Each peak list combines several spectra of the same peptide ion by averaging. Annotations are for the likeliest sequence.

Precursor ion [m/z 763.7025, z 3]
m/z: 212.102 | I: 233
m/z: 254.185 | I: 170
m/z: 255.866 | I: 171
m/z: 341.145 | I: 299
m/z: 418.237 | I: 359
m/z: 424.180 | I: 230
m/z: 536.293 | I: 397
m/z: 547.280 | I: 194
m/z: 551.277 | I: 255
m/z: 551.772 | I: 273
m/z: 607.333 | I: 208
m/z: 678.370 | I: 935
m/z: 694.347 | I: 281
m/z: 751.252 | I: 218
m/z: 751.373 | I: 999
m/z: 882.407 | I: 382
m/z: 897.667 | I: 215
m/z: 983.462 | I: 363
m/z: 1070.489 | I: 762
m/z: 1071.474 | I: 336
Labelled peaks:
| m/z | ion |
|---|---|
| 418.237 | y4 |
| 547.280 | y5 |
| 694.347 | y6 |
| 751.373 | y7 |
| 882.407 | y8 |
| 983.462 | y9 |
| 1070.489 | y10 |
| 212.102 | b3^2+ |
| 536.293 | b4 |
| 607.333 | b5 |
| 678.370 | b6 |
| 551.772 | b10-H2O^2+ |
| 1071.474 | y10 13C |
Likeliest peptide: ERHIAAPN(deam)ETVSTMGFEAATR
Confidence: 99%
Explained intensity: 79% | Bonds covered: 11 of 20 | Protein: Beta-ketoacyl-[acyl-carrier-protein] synthase III (fabH, P0A6R0) | Location: 41-61

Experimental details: organism=Escherichia coli. Acquired with HCD fragmentation.